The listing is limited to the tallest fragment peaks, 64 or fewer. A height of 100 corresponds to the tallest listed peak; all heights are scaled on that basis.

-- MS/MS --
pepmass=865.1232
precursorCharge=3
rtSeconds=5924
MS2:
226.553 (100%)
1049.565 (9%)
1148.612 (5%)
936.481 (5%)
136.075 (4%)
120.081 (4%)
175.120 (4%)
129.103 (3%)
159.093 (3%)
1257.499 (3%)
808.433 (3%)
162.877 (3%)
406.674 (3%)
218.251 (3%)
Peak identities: 1049.565 y8, 1148.612 y9, 936.481 y7, 136.075 immonium Y, 175.120 y1, 808.433 y14-H2O^2
Likeliest peptide: KAM[Oxidation]LEKGDADSIAVVLEYLDQLR, probability 0.60; alternatively other, probability 0.40
Observed mass: 2592.348 Da

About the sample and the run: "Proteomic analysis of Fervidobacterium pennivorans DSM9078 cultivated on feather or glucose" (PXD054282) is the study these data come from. Sample from Fervidobacterium pennivorans DSM 9078. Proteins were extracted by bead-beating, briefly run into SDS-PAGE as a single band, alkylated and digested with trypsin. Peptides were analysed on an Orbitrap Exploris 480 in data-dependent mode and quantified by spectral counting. Conditions of this sample: strain: DSM 9078; genome: CP003260. Peptides were produced with trypsin as the protease. Run on Orbitrap Exploris 480.